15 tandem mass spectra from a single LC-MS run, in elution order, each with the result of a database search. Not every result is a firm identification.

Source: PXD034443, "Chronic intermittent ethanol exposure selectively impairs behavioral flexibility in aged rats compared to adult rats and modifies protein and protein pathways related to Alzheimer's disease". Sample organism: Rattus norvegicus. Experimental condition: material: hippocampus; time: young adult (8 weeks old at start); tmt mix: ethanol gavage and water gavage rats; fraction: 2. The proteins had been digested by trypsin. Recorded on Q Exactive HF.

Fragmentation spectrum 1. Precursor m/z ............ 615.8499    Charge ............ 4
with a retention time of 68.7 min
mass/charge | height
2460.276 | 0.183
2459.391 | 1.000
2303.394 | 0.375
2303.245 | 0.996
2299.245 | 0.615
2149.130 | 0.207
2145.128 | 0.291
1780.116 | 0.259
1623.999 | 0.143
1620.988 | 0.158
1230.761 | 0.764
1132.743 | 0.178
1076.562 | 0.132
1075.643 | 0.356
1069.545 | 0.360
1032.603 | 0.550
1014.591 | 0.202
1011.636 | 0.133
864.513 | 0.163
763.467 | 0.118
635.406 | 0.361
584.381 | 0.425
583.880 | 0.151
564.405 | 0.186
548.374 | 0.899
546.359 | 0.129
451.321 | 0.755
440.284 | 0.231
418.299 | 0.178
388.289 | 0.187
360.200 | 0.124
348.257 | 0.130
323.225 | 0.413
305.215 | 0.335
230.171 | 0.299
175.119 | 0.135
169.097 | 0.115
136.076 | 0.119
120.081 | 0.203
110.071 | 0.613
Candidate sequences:
#1 (tmtpro)-QK(tmtpro)DYETATLSEIK(tmtpro) with a sodium ion in place of a proton (+21.982 Da) (unlocalised) [0.40]
#2 none of these [0.60]
Precursor neutral mass: 2459.370 Da
Marked peaks: y1 (451.32), cleaved tag (305.22), y2 (564.41), imm(Y) (136.08), y4-NH3 (763.47)

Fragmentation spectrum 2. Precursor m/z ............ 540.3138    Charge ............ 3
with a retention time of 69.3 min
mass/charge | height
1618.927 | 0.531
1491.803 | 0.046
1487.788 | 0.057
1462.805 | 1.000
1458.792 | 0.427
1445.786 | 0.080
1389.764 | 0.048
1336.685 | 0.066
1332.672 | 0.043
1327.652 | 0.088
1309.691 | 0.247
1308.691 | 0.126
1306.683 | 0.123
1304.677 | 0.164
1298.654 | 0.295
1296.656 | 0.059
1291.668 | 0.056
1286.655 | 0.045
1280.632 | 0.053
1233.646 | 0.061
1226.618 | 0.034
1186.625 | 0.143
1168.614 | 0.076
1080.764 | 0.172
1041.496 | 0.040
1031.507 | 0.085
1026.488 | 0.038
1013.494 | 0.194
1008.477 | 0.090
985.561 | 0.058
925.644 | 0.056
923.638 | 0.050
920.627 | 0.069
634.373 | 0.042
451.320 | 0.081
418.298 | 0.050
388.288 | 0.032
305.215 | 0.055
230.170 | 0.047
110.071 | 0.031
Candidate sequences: no peptide assigned
Precursor neutral mass: 1617.920 Da

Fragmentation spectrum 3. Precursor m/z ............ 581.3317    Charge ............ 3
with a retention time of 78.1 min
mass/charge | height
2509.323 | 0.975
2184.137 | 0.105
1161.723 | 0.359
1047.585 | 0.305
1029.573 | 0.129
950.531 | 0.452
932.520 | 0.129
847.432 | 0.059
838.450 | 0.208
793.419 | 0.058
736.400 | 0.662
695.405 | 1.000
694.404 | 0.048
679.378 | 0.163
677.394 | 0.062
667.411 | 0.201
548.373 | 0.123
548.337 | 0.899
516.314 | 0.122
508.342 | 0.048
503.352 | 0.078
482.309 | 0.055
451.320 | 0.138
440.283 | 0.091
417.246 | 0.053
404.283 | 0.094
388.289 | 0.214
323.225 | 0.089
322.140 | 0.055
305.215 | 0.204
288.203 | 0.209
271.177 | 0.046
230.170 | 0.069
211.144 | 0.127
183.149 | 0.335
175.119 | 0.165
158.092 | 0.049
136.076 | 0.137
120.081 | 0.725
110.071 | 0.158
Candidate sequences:
#1 K(tmtpro)DFPLTGYVELR [0.70]
#2 (tmtpro)-KDFPLTGYVELR [0.30]
Precursor neutral mass: 1740.973 Da
Marked peaks (best match): b3 (695.41), b2 (548.34), imm(F) (120.08), y6 (736.40), y8 (950.53), int. PL-CO (183.15), y9 (1047.59), y2 (288.20), cleaved tag (305.22), a3 (667.41), y1 (175.12), y5 (679.38), imm(Y) (136.08), y8-H2O (932.52), y9-H2O (1029.57), int. PL (211.14), y4 (516.31), b3-H2O (677.39), int. TGY (322.14), y3 (417.25), y1-NH3 (158.09), y2-NH3 (271.18)

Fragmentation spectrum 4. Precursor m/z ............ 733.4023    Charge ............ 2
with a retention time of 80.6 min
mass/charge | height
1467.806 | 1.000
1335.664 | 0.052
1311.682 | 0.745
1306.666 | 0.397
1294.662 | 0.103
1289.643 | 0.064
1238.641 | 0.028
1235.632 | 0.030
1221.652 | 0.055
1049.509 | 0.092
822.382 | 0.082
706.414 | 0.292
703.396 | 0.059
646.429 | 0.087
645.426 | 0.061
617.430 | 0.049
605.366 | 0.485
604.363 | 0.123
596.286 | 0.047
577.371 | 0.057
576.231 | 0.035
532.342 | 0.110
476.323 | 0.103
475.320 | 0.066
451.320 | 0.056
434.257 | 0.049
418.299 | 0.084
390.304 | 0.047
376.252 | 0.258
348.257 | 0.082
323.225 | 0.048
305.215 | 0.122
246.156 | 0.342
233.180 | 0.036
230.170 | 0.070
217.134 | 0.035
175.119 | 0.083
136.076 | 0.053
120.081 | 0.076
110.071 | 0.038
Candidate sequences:
#1 (tmtpro)-INLPESFDAR [0.55]
#2 none of these [0.45]
Precursor neutral mass: 1464.790 Da
Marked peaks: y2 (246.16), cleaved tag (305.22), b2 (532.34), b1 (418.30), y1 (175.12), imm(F) (120.08), b3 (645.43), a3 (617.43), a1 (390.30)

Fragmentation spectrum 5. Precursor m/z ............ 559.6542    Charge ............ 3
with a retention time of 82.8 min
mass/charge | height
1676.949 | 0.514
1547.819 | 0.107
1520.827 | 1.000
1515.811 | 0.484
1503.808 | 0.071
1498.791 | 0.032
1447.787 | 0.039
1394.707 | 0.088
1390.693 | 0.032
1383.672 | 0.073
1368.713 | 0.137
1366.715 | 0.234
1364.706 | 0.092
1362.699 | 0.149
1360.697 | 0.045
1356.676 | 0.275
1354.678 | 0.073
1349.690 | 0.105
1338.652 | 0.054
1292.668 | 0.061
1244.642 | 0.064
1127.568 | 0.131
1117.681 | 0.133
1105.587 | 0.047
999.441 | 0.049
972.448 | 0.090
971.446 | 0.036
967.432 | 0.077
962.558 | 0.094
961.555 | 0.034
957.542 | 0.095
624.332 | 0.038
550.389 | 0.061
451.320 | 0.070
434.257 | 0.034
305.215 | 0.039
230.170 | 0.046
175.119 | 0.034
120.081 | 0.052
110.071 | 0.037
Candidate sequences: not identified
Precursor neutral mass: 1675.941 Da

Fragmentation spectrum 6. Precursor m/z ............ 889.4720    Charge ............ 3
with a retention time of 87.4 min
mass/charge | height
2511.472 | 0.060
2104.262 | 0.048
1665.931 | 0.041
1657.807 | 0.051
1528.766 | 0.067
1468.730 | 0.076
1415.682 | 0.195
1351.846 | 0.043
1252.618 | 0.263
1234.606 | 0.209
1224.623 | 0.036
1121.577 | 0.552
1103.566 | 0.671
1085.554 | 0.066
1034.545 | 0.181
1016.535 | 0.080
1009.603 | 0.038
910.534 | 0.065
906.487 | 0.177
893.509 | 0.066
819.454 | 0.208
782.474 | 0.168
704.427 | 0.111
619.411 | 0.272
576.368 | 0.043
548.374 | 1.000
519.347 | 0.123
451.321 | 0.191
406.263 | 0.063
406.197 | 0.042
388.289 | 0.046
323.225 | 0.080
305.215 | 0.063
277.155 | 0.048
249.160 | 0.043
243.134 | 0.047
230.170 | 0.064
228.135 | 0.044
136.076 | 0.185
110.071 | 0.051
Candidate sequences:
#1 (tmtpro)-TIGQDSQSMYLEVQYAPK(tmtpro) [0.99]
Mass error: +0.9 ppm; Cleavages seen: 17 of 17; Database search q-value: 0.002; Precursor neutral mass: 2665.394 Da; Specificity: one end was not made by the enzyme
Marked peaks: y2 (548.37), b8-H2O (1103.57), b8 (1121.58), y3 (619.41), b9 (1252.62), b9-H2O (1234.61), b5 (819.45), b10 (1415.68), y1 (451.32), imm(Y) (136.08), b7 (1034.55), b6 (906.49), y4 (782.47), b2 (519.35), b4 (704.43), b7-H2O (1016.54), b11 (1528.77), y5-NH3 (893.51), y5 (910.53), b1 (406.26), cleaved tag (305.22), b12 (1657.81), int. YL (277.16), int. LE (243.13), int. VQ (228.14), int. YL-CO (249.16), b3 (576.37), int. YLE (406.20), y6 (1009.60), a9 (1224.62)

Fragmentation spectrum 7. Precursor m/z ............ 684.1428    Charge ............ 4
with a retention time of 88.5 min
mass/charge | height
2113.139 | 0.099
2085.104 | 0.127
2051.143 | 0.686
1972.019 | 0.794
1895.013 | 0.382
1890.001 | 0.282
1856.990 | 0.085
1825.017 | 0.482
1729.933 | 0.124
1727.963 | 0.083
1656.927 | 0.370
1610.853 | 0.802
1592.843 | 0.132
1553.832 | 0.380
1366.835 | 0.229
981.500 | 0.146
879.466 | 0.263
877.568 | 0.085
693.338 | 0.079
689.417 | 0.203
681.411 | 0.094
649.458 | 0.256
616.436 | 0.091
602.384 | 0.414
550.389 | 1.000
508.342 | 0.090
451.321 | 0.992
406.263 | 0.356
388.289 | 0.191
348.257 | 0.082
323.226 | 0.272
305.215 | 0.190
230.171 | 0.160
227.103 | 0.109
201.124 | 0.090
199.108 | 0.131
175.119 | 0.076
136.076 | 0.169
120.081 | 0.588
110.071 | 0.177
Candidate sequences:
#1 (tmtpro)-TPVSSDDDK(tmtpro)GFVDLVVK(tmtpro) [0.99]
Mass error: +0.1 ppm; Cleavages seen: 11 of 16; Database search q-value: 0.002; Precursor neutral mass: 2732.542 Da; Specificity: one end was not made by the enzyme
Marked peaks: y2 (550.39), y1 (451.32), b10 (1610.85), b13 (1972.02), imm(F) (120.08), b3 (602.38), b9 (1553.83), b1 (406.26), b11²⁺ (879.47), y3 (649.46), b4 (689.42), cleaved tag (305.22), b10-H2O (1592.84), b14 (2085.10), b12 (1856.99), y5 (877.57)

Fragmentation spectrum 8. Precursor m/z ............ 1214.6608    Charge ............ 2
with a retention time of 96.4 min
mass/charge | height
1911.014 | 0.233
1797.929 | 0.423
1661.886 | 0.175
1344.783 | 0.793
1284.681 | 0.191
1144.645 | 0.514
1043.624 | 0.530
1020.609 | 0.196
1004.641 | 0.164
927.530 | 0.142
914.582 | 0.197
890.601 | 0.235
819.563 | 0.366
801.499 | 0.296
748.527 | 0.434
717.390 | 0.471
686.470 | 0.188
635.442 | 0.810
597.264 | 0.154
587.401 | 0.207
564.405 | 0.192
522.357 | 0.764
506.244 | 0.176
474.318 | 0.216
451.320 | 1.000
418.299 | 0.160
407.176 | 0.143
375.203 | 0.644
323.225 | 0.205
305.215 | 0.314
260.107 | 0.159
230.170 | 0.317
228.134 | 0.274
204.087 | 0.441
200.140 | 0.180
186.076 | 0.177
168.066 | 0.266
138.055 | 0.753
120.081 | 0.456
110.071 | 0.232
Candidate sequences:
#1 (tmtpro)-PWEPLVEEPPANQWK(tmtpro) [0.75]
#2 none of these [0.25]
Precursor neutral mass: 2427.307 Da
Marked peaks: y1 (451.32), y7 (1144.65), b3 (717.39), cleaved tag (305.22), b8 (1284.68), b5 (927.53)

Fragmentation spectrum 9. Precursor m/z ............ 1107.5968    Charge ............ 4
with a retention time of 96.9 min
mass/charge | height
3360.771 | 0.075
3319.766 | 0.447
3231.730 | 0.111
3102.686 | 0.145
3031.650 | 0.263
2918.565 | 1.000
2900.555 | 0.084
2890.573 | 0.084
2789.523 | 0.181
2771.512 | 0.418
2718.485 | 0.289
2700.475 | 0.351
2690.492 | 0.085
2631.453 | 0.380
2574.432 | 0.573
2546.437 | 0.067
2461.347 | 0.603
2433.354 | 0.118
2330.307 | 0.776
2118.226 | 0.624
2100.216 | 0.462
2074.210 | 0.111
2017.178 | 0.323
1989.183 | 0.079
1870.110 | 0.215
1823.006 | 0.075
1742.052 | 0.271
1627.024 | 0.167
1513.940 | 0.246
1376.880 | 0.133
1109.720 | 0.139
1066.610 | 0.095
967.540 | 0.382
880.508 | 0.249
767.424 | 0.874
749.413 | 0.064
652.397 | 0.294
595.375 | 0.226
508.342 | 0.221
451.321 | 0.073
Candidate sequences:
#1 (tmtpro)-TIGTK(tmtpro)PVAHIDQFTPDMLGSAELAEEVSLN(deam)GSGK(tmtpro) with an M+1 precursor [0.90]
Cleavages seen: 26 of 33; Precursor neutral mass: 4426.358 Da (M+1 peak)
Marked peaks: b22 (2918.57), y5 (767.42), b16 (2330.31), b14 (2118.23), b17 (2461.35), b18 (2574.43), b14-H2O (2100.22), b21-H2O (2771.51), y7 (967.54), b19 (2631.45), b20-H2O (2700.48), b13 (2017.18), y4 (652.40), b20 (2718.49), b11 (1742.05), b23 (3031.65), y6 (880.51), b9 (1513.94), y3 (595.38), y2 (508.34), b12 (1870.11), b21 (2789.52), b10 (1627.02), b24 (3102.69), b5 (1109.72), b8 (1376.88), a17 (2433.35), b25 (3231.73), y8 (1066.61), a20 (2690.49), a22 (2890.57), b22-H2O (2900.56), a13 (1989.18), b26 (3360.77), y1 (451.32), a18 (2546.44), y5-H2O (749.41)

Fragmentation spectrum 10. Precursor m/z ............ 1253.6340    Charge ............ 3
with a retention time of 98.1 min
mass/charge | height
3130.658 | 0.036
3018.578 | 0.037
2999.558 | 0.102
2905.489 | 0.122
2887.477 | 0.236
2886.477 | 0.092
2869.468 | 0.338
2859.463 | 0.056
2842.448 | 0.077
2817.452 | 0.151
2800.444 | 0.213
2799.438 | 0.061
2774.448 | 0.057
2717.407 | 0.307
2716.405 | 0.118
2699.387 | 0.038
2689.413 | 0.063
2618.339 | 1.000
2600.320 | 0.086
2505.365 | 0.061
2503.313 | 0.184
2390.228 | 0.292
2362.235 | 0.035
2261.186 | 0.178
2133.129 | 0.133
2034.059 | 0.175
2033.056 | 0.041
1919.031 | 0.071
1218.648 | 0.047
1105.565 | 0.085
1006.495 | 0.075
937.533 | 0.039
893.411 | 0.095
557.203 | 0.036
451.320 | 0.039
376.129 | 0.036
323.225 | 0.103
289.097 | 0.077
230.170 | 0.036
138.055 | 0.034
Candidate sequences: no confident match
Precursor neutral mass: 3757.880 Da

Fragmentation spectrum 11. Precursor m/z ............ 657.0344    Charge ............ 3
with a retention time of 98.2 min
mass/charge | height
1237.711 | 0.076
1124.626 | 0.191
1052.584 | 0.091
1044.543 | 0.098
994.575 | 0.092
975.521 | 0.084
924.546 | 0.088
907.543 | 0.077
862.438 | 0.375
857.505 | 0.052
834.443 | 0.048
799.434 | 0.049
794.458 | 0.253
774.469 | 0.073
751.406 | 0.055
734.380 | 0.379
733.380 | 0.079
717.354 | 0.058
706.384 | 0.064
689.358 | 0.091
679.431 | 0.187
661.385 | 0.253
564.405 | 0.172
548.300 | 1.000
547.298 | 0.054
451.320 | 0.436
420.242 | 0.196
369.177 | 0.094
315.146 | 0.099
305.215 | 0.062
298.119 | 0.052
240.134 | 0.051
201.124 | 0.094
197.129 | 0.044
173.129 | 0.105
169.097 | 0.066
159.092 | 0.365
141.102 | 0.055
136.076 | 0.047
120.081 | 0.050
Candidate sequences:
#1 (tmtpro)-N(deam)QWQLSLDDLK(tmtpro) [0.99]
Mass error: +0.0 ppm; Cleavages seen: 10 of 10; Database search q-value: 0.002; Precursor neutral mass: 1968.081 Da
Marked peaks: b2 (548.30), y1 (451.32), b3 (734.38), b4 (862.44), imm(W) (159.09), y4 (794.46), b1 (420.24), y3 (679.43), y2 (564.41), int. LS-CO (173.13), int. QW (315.15), b6-H2O (1044.54), int. LS (201.12), y6 (994.58), b5 (975.52), y5 (907.54), a3 (706.38), cleaved tag (305.22), b3-NH3 (717.35), a4 (834.44)

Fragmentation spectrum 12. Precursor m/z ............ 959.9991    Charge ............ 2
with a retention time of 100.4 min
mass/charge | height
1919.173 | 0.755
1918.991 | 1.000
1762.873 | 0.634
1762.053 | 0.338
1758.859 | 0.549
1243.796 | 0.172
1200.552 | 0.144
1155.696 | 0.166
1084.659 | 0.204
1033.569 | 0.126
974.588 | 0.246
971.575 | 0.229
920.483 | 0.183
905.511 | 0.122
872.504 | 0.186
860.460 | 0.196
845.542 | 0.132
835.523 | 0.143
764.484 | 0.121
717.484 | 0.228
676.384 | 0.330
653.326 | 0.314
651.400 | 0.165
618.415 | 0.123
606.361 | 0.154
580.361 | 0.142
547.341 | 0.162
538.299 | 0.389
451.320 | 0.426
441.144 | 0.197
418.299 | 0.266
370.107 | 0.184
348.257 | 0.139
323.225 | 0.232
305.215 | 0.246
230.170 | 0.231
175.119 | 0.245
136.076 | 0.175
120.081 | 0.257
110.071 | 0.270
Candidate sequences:
#1 (tmtpro)-GLMLGEFVDDYTVR [0.90]
Mass error: +0.3 ppm; Cleavages seen: 6 of 13; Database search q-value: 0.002; Precursor neutral mass: 1917.984 Da; Specificity: one end was not made by the enzyme
Marked peaks: prec (1918.99), y4 (538.30), y5 (653.33), imm(F) (120.08), cleaved tag (305.22), y1 (175.12), imm(Y) (136.08), b3 (606.36), y10 (1200.55), b6 (905.51)

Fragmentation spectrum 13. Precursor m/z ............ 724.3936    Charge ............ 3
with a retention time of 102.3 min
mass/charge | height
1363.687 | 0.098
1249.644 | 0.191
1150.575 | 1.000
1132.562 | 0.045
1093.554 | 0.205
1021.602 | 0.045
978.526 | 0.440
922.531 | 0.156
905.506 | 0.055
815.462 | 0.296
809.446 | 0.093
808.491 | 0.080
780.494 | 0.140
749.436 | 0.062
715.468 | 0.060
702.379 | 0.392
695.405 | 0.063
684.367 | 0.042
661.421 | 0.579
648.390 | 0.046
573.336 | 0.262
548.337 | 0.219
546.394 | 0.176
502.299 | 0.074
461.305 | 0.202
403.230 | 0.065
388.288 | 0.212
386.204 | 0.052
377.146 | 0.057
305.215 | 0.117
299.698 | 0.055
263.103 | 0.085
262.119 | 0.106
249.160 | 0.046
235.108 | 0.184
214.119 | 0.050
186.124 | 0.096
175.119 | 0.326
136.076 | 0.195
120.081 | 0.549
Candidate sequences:
#1 LK(tmtpro)DFNVGDYIEAVLDR [0.99]
Mass error: -0.2 ppm; Cleavages seen: 13 of 15; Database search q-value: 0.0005; Precursor neutral mass: 2170.159 Da
Marked peaks: y10 (1150.58), b3 (661.42), imm(F) (120.08), y8 (978.53), y6 (702.38), y1 (175.12), y7 (815.46), y5 (573.34), int. K(tmtpro)D (548.34), y9 (1093.55), imm(Y) (136.08), y11 (1249.64), int. DF-CO (235.11), b2 (546.39), b5 (922.53), a4 (780.49), cleaved tag (305.22), int. FN (262.12), y12 (1363.69), int. NV-CO (186.12), int. K(tmtpro)DFN (809.45), int. DF (263.10), b4 (808.49), y4 (502.30), y3 (403.23), int. K(tmtpro)DF (695.41), int. DFN (377.15), b5-NH3 (905.51), y3-NH3 (386.20), int. NV (214.12), b6 (1021.60), y10-H2O (1132.56), y6-H2O (684.37)

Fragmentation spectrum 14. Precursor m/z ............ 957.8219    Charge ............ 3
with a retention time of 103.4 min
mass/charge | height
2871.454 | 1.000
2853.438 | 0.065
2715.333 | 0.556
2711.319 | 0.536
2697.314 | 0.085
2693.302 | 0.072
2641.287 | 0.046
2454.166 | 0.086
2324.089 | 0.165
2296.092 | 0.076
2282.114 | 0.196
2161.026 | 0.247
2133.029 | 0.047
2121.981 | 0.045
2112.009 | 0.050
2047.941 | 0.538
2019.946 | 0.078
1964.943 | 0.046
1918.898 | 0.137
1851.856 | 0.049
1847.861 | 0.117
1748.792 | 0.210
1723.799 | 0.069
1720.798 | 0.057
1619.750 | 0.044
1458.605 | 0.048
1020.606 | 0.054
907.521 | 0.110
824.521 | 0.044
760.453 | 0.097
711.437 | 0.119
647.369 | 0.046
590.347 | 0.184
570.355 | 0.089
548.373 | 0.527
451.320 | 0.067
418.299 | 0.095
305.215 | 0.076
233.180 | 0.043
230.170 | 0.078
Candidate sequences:
#1 (tmtpro)-LGDGLFLQC(cam)C(cam)EEVAELYPK(tmtpro) with a sodium ion in place of a proton (+21.982 Da) (unlocalised) [0.90]
Precursor neutral mass: 2870.444 Da
Marked peaks: prec (2871.45), b15 (2047.94), y2 (548.37), b16 (2161.03), b12 (1748.79), y16 (2282.11), b3 (590.35), b17 (2324.09), b14 (1918.90), y3 (711.44), b13 (1847.86), b6 (907.52), b5 (760.45), b1 (418.30), y18 (2454.17), a15 (2019.95), cleaved tag (305.22), a17 (2296.09), y11 (1723.80), y1 (451.32), a12 (1720.80), b7 (1020.61), y14 (2112.01), y12 (1851.86), a16 (2133.03), b4 (647.37), y13 (1964.94), y4 (824.52)

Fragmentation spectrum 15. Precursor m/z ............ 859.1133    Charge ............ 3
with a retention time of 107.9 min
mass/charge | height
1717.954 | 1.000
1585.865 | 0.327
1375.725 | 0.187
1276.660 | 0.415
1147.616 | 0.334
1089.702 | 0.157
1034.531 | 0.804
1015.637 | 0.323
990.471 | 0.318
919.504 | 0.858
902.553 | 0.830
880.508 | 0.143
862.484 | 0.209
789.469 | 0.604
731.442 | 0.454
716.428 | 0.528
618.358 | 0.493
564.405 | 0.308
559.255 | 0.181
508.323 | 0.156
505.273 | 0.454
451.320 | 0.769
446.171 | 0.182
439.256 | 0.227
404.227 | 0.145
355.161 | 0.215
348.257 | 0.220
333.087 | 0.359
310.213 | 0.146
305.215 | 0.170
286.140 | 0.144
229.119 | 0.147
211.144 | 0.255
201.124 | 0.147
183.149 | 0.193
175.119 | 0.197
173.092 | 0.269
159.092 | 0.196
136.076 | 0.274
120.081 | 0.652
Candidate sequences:
#1 DGC(cam)LLFGQVPLVEIDGMLLTQTR [0.99]
Mass error: -0.2 ppm; Cleavages seen: 15 of 22; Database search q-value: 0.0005; Precursor neutral mass: 2574.318 Da
Marked peaks: y8 (919.50), y9 (1034.53), imm(F) (120.08), y5 (618.36), y4 (505.27), y6 (731.44), y11 (1276.66), b3 (333.09), y10 (1147.62), y14 (1585.87), b9 (990.47), int. PL (211.14), int. PLVE (439.26), y7 (862.48), y1 (175.12), int. PL-CO (183.15), y12 (1375.73), b4 (446.17), b5 (559.26), int. VE (229.12), int. VE-CO (201.12), int. VPL (310.21), y3 (404.23), int. IDG (286.14)